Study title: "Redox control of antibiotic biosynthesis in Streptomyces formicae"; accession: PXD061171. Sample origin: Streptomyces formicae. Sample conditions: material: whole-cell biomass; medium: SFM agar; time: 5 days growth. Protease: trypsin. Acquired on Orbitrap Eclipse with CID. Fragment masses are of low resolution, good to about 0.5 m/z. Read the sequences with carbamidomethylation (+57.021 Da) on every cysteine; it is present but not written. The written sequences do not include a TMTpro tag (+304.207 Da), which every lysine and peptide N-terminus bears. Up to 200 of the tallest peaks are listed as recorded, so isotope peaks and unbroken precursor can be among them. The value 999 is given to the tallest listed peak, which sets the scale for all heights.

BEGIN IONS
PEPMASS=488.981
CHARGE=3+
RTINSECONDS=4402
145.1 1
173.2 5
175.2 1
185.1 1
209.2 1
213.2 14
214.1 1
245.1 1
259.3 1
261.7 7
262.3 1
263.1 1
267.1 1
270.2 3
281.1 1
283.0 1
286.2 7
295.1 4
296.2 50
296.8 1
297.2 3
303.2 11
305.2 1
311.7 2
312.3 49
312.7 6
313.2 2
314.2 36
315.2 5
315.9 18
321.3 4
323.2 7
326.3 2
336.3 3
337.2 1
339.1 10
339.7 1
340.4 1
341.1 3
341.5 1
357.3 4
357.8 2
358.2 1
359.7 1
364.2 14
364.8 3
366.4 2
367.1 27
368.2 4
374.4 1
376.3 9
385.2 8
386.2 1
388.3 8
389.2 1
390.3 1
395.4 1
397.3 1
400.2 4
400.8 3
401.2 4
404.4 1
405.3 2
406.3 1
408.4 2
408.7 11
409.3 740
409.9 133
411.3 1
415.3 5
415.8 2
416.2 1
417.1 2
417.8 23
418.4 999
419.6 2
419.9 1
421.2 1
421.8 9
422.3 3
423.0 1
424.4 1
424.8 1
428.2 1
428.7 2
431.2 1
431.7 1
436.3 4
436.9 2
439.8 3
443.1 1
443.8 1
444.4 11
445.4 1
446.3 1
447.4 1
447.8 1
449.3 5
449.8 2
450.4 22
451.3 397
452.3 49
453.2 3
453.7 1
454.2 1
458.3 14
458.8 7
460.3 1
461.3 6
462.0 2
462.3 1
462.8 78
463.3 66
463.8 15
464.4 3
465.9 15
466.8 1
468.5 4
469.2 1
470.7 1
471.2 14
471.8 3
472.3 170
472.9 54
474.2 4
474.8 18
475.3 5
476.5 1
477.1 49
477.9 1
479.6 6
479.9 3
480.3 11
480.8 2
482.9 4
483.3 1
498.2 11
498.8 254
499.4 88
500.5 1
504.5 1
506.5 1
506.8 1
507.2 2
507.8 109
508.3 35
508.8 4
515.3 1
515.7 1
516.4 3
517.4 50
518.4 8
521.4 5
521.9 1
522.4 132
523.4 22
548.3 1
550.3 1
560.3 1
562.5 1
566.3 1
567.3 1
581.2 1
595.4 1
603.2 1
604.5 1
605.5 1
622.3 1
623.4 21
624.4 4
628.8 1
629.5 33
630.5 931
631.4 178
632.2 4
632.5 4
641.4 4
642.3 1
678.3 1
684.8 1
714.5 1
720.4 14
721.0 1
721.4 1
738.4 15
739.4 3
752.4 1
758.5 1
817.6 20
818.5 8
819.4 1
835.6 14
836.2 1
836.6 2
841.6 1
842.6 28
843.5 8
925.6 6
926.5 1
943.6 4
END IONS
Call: LVIPDTAK (confident)
Modifications: only the fixed ones | Elemental formula: C55[13C]14H119N11[15N]4O18 | Explained intensity: 79% | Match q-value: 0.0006 | From protein: Co-chaperonin GroES (groES, A0A291QE72) | Protein positions: 32-39 | Organism: Streptomyces formicae | Peptide ends: one end was not made by the enzyme
Fragment annotation: 451.3 y1+, 522.4 y2+, 623.4 y3+, 312.3 y3++, 517.4 b2+, 630.5 b3+, 842.6 b5+, 472.3 b6++, 507.8 b7++, 409.3 y5-H2O++, 499.4 b2-H2O+, 463.3 b6-H2O++, 498.8 b7-H2O++, 418.4 b1+ or y5++, 452.3 y1+ isotope, 500.5 b2-H2O+ isotope, 518.4 b2+ isotope, 523.4 y2+ isotope, 624.4 y3+ isotope, 631.4 b3+ isotope, 843.5 b5+ isotope